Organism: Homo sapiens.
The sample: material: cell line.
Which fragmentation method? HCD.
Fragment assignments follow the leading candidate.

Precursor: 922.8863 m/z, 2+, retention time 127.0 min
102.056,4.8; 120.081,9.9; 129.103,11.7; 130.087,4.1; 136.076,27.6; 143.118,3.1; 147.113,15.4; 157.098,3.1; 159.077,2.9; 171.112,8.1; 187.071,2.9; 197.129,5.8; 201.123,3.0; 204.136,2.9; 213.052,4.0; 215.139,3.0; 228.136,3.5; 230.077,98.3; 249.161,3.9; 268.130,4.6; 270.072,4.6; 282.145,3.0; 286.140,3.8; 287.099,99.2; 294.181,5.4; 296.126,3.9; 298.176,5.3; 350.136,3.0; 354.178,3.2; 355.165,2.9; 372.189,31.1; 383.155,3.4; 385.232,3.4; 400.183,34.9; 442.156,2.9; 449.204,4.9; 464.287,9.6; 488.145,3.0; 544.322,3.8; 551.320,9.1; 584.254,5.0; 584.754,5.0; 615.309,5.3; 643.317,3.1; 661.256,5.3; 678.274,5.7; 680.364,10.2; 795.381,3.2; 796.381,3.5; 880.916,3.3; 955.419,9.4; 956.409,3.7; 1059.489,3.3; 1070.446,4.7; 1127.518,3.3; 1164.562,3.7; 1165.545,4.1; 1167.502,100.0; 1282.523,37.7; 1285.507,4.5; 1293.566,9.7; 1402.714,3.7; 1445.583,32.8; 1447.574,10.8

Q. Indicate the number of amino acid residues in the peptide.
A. It contains 16 residues.

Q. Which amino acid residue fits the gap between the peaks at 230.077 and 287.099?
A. Here the gap is 57.022, a match for glycine (G) with its residue mass of 57.021.

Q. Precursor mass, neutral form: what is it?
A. The value is 1843.758 Da, the product of (m/z − 1.00728) and 2.

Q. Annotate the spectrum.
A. 1167.502 is y10, 287.099 is b3, 230.077 is b2, 1282.523 is y11, 400.183 is b4, 1445.583 is y12, 372.189 is a4, 136.076 is immonium Y, 147.113 is y1, 129.103 is y1-H2O, 680.364 is y6, 120.081 is immonium F, 464.287 is y4, 955.419 is y8, 551.320 is y5, 171.112 is int. GL, 678.274 is b6, 294.181 is y2, 584.754 is y10++ 13C, 584.254 is y10++, 449.204 is int. DGLY, 102.056 is immonium E, 1070.446 is y9, 270.072 is b3-NH3, 130.087 is y1-NH3, 213.052 is b2-NH3, 286.140 is int. DGL, 383.155 is b4-NH3, 143.118 is int. GL-CO, 488.145 is int. DPDC[Carbamidomethyl]

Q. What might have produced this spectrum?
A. NDGLYDPDC[Carbamidomethyl]DESGLFK 0.99

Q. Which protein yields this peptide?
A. Epithelial cell adhesion molecule (EPCAM, P16422), residues 91 to 106.

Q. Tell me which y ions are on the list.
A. y1, y2, y4, y5, y6, y8, y9, y10, y11 and y12.